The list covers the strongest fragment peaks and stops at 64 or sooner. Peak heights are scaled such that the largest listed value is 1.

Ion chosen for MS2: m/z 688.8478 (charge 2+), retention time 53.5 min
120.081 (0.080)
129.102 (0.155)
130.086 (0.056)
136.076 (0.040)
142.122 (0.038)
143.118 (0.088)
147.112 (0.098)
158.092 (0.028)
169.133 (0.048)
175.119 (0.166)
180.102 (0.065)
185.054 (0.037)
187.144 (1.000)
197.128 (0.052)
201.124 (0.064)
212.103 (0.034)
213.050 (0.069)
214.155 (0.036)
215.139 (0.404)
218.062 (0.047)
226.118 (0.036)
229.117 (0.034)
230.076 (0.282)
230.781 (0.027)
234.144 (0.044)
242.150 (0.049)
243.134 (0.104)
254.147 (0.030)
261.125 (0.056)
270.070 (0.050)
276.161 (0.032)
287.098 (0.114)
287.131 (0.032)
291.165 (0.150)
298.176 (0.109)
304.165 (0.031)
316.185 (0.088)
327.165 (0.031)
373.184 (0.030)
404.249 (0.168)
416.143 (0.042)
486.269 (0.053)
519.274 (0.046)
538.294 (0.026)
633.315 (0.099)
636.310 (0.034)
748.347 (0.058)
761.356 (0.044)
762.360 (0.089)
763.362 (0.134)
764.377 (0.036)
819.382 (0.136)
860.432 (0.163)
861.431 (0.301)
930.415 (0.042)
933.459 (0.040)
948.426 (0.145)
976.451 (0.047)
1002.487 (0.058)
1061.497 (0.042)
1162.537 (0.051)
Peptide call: TLTLEADNDLGSK
Assignment confidence: near certain, 99%
Mods: none
Molecular formula: C57H97N15O24
Bond coverage: 11 of 12
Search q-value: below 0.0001
Protein's organism: Proteus mirabilis
Measured neutral mass: 1375.681 Da
Order taken from the database: T1-L2
Peak annotations:
187.144,a2
215.139,b2
230.076,int. DN
404.249,y4
129.102,y1-H2O
291.165,y3
948.426,y9
819.382,y8
298.176,b3-H2O
243.134,int. LE
633.315,y6
147.112,y1
316.185,b3
201.124,int. DL-CO
748.347,y7
130.086,y1-NH3
197.128,b2-H2O
519.274,y5
234.144,y2
1061.497,y10
416.143,int. ADND
930.415,y9-H2O
229.117,int. DL

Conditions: Species listed for the study: Candida albicans and Proteus mirabilis HI4320. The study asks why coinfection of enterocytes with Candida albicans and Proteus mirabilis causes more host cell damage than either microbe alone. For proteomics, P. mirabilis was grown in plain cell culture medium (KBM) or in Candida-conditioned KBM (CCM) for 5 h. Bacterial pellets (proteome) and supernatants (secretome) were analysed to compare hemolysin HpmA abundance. The sample: strain: HI4320; medium: KBM cell culture medium; treatment: none (unconditioned medium); time: 5 h. Proteolytic enzyme: trypsin. For these measurements the instrument was Q Exactive HF.